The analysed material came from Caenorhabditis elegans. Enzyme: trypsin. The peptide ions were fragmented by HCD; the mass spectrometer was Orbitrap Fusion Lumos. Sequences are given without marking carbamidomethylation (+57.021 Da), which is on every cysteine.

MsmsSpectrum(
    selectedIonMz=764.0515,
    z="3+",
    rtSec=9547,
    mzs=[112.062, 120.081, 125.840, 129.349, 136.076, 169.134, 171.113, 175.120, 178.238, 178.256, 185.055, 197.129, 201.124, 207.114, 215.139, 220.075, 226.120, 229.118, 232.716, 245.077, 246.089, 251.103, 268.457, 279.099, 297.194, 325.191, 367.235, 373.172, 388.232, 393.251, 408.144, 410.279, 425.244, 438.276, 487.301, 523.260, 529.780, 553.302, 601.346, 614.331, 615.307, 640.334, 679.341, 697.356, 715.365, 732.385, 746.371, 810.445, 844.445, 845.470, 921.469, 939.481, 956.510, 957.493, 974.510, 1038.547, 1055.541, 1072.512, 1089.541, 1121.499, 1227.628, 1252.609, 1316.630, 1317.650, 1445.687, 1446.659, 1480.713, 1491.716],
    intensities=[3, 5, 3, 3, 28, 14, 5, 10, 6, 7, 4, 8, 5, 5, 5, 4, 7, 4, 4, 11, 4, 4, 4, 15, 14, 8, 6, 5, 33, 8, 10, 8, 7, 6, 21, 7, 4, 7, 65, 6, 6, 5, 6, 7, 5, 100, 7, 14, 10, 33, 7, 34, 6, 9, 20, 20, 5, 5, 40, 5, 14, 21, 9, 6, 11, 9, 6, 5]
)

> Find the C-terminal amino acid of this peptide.
Arginine, symbol R.

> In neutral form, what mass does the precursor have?
Neutral mass: 2289.133 Da; formula: (m/z − 1.00728) × 3.

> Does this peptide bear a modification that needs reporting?
No.

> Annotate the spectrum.
ion	m/z
y1 +R	175.120
y3 +NV	388.232
y4 +V	487.301
y5 +N	601.346
y6 +M	732.385
y7 +L	845.470
y8 +E	974.510
y9 +D	1089.541
y10 +Y	1252.609
y12 +EV	1480.713
b3 +AGP	226.120
b4 +V	325.191
b5 +L	438.276
b6 +D	553.302
b7 +S	640.334
b8 +G	697.356
b9 +I	810.445
b10 +E	939.481
b11 +V	1038.547
b14 +YDE	1445.687
y6-NH3	715.365
y8-H2O	956.510
y8-NH3	957.493
y9-NH3	1072.512
b8-H2O	679.341
b10-H2O	921.469
a4	297.194
a5	410.279
int. PV-CO	169.134
int. GI	171.113
int. PV	197.129
int. LD-CO	201.124
int. LD	229.118
int. DE	245.077
int. YD-CO	251.103
int. YD	279.099
int. GPVL	367.235
int. LDSG	373.172
int. YDE	408.144
int. PVLD	425.244
Y immonium	136.076

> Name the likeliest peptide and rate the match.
{"AGPVLDSGIEVYDELMNVNVR": "99%"}

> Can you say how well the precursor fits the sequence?
Calc. m/z 764.0510, error +0.7 ppm.